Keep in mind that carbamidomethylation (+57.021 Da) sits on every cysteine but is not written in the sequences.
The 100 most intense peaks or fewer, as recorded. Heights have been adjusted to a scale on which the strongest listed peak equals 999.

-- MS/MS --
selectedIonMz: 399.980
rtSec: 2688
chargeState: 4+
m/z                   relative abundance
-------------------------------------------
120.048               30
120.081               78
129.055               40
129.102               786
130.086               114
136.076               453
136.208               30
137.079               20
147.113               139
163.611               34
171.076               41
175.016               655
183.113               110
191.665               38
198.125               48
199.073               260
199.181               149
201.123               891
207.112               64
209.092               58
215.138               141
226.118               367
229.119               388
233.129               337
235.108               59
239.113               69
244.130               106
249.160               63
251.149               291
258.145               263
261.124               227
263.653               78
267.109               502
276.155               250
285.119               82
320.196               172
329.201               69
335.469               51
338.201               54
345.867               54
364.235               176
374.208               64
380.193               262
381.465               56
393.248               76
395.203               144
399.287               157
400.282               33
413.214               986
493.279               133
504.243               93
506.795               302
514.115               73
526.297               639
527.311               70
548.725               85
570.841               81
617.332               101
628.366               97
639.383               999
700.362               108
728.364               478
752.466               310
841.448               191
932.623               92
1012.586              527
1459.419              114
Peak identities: 147.113 is y1 | 276.155 is y2 | 413.214 is y3 | 207.112 is y3^2 | 526.297 is y4 | 263.653 is y4^2 | 639.383 is y5 | 320.196 is y5^2 | 752.466 is y6 | 1012.586 is y8 | 506.795 is y8^2 | 338.201 is y8^3 | 570.841 is y9^2 | 229.119 is b2 | 129.102 is y1-H2O | 130.086 is y1-NH3 | 258.145 is y2-H2O | 395.203 is y3-H2O | 201.123 is a2 | 233.129 is int PY-CO | 239.113 is int HE-CO | 244.130 is int DK | 251.149 is int IH | 261.124 is int PY | 267.109 is int HE | 364.235 is int LIH | 374.208 is int PYI | 380.193 is int IHE | 493.279 is int LIHE | 504.243 is int DKPY | 136.076 is immonium Y | 137.079 is immonium Y+i
Peptide: VELDKPYILIHEK [0.99]
Modifications: none | Chemical formula: C75H121N17O21 | Monoisotopic mass: 1595.8923 Da | Share of listed intensity explained: 70% | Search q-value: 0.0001 | From protein: Heat shock protein 60 (PF3D7_1015600, Q8IJN9) | Residues: 242-254 | Species: Plasmodium falciparum | Measured neutral mass: 1595.891 Da | Stretches of unproven order: V1-E2, L3-D4, P6-Y7

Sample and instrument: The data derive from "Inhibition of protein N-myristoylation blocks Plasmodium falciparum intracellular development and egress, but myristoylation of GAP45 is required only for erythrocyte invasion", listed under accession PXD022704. The sample originates from Plasmodium falciparum 3D7. Saponin-lysed parasites; YnMyr-labelled proteins clicked to AzTB biotin, neutravidin-enriched, reduced, alkylated, on-bead trypsin digested, StageTip desalted; nanoLC C18 50 cm, Q Exactive DDA HCD, label-free quantification. Experimental condition: strain: 3D7; material: schizont-stage parasites (saponin-lysed infected erythrocytes); treatment: vehicle (DMSO); time: 11 hours labelling, 34 to 45 hours post-invasion; medium: RPMI 1640 with Albumax II; extract: YnMyr-labelled proteins, neutravidin enriched. The proteins were cleaved with trypsin. Acquisition instrument: Q Exactive.